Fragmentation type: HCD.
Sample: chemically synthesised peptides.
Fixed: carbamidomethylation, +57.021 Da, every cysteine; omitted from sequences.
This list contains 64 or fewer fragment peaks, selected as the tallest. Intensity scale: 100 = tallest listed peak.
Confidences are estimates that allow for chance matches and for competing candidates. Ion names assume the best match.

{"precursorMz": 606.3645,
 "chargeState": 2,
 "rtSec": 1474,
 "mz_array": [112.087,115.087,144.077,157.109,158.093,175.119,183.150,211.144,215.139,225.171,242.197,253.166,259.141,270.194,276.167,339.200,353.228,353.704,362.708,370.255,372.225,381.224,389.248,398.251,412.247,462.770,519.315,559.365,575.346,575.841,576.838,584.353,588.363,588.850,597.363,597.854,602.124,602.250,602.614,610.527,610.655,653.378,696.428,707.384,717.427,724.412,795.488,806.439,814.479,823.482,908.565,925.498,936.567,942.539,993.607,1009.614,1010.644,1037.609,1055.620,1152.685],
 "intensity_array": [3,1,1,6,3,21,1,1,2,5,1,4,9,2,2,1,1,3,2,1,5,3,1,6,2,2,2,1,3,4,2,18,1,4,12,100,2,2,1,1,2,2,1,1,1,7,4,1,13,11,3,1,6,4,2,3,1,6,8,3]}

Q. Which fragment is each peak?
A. 175.119: y_1, 276.167: y_2, 389.248: y_3, 559.365: y_5, 717.427: y_7, 814.479: y_8, 942.539: y_9, 1055.620: y_10, 270.194: b_2, 398.251: b_3, 653.378: b_6, 724.412: b_7, 362.708: b_7²⁺, 823.482: b_8, 412.247: b_8²⁺, 936.567: b_9, 1037.609: b_10, 519.315: b_10²⁺, 157.109: y_1-H2O, 158.093: y_1-NH3, 259.141: y_2-NH3, 372.225: y_3-NH3, 925.498: y_9-NH3, 462.770: y_9-H2O²⁺, 253.166: b_2-NH3, 381.224: b_3-NH3, 707.384: b_7-NH3, 353.704: b_7-H2O²⁺, 806.439: b_8-NH3, 242.197: a_2, 370.255: a_3, 795.488: a_8, 908.565: a_9, 1009.614: a_10, 597.363: parent-H2O²⁺, 597.854: parent-NH3²⁺, 215.139: LT internal, 112.087: imm(R-NH3)

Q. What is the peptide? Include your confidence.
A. RLQPGTAVLTR (very high)

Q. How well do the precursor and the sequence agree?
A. Error in ppm: -0.1 (calculated m/z 606.3646).

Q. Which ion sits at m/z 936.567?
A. For m/z 936.567, the assignment is b_9: the first 9 residues (RLQPGTAVL), charge 1+.

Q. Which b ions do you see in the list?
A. b2, b3, b6, b7, b8, b9 and b10.